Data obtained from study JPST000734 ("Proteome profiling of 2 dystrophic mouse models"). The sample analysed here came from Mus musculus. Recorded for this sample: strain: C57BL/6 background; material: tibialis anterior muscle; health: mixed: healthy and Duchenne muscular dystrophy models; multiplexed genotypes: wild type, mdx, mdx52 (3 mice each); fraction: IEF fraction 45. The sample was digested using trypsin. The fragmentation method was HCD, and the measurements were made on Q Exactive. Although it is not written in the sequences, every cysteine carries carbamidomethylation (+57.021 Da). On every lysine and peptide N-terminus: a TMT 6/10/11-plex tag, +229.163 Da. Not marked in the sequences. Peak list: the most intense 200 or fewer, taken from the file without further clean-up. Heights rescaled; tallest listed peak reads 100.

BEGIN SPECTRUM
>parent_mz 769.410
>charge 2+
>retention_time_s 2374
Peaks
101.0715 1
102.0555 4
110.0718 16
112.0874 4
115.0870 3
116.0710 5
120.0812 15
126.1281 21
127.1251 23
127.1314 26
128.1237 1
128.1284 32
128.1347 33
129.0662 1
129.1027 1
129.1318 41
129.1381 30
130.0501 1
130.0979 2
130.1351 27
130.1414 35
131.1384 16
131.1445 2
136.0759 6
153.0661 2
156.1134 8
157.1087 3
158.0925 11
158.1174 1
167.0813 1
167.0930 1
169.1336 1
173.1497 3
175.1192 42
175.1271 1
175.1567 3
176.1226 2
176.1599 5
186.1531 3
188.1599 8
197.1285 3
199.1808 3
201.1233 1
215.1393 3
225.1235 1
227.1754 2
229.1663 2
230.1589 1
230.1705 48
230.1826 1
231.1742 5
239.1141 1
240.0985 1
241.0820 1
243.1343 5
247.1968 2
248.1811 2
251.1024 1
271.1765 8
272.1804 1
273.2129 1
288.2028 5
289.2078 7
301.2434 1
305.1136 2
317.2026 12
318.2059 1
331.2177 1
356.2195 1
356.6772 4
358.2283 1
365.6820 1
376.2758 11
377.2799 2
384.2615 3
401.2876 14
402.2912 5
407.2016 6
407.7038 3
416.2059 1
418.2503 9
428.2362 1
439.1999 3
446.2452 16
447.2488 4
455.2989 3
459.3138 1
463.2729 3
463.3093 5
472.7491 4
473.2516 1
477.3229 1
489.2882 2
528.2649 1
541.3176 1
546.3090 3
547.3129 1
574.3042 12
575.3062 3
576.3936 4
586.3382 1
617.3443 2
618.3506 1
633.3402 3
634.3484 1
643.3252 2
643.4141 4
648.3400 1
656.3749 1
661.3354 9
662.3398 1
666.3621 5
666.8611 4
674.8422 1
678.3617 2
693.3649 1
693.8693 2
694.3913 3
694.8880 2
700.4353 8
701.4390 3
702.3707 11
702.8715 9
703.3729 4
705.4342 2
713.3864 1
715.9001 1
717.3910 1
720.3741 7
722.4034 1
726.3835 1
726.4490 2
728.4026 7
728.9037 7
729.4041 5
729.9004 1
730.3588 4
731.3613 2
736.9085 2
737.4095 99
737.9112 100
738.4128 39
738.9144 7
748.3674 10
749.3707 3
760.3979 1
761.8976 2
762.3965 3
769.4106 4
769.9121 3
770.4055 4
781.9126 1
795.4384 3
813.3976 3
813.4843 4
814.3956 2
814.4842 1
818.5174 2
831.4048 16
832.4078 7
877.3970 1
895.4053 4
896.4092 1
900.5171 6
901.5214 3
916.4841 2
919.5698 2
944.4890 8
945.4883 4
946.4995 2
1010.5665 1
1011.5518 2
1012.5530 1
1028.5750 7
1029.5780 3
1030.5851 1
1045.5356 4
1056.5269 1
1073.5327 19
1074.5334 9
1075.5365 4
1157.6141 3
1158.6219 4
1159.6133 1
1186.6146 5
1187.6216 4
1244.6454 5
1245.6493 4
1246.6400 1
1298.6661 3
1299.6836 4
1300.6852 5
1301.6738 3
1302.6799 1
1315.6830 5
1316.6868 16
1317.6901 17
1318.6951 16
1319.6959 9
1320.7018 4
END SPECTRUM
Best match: SEQSSM(+15.99)LELLR
Confidence: secure
Monoisotopic mass: 1536.8020 Da | Explained intensity: 70% | From protein: Vacuolar protein sorting-associated protein 53 homolog (Vps53, Q8CCB4)
What each peak is: 101.07 = imm Q, 102.06 = imm E, 112.09 = imm R-NH3, 126.13 = reporter ion, 127.13 = reporter ion, 127.13 = reporter ion, 128.12 = reporter ion, 128.13 = reporter ion, 128.13 = reporter ion, 129.13 = reporter ion, 129.14 = reporter ion, 130.14 = reporter ion, 130.14 = reporter ion, 131.14 = reporter ion, 131.14 = reporter ion, 157.11 = y1-H2O, 158.09 = y1-NH3, 175.12 = y1, 176.12 = y1 13C, 230.17 = tag ion, 231.17 = tag ion 13C, 271.18 = y2-NH3, 272.18 = y2-NH3 13C, 288.20 = y2, 289.21 = a1, 317.20 = b1, 318.21 = b1 13C, 356.22 = int. LEL, 384.26 = y3-NH3, 401.29 = y3, 402.29 = y3 13C, 418.25 = a2, 428.24 = b2-H2O, 446.25 = b2, 447.25 = b2 13C, 546.31 = a3, 547.31 = a3 13C, 574.30 = b3, 575.31 = b3 13C, 633.34 = a4, 634.35 = a4 13C, 643.33 = b4-H2O, 643.41 = y5, 661.34 = b4, 662.34 = b4 13C, 720.37 = a5, 726.45 = y6-CH4SO, 730.36 = b5-H2O, 731.36 = b5-H2O 13C, 737.41 = precursor-CH4SO++, 737.91 = precursor-CH4SO++ 13C, 738.41 = precursor-CH4SO++ 13C2, 738.91 = precursor-CH4SO++ 13C3, 748.37 = b5, 749.37 = b5 13C, 760.40 = precursor-H2O++, 769.41 = precursor++, 769.91 = precursor++ 13C, 813.48 = y7-CH4SO, 814.48 = y7-CH4SO 13C, 831.40 = b6-CH4SO, 832.41 = b6-CH4SO 13C, 877.40 = b6-H2O, 895.41 = b6, 896.41 = b6 13C, 900.52 = y8-CH4SO, 901.52 = y8-CH4SO 13C, 944.49 = b7-CH4SO, 945.49 = b7-CH4SO 13C, 946.50 = b7-CH4SO 13C2, 1028.58 = y9-CH4SO, 1029.58 = y9-CH4SO 13C, 1030.59 = y9-CH4SO 13C2, 1073.53 = b8-CH4SO, 1074.53 = b8-CH4SO 13C, 1075.54 = b8-CH4SO 13C2, 1157.61 = y10-CH4SO, 1158.62 = y10-CH4SO 13C, 1186.61 = b9-CH4SO, 1187.62 = b9-CH4SO 13C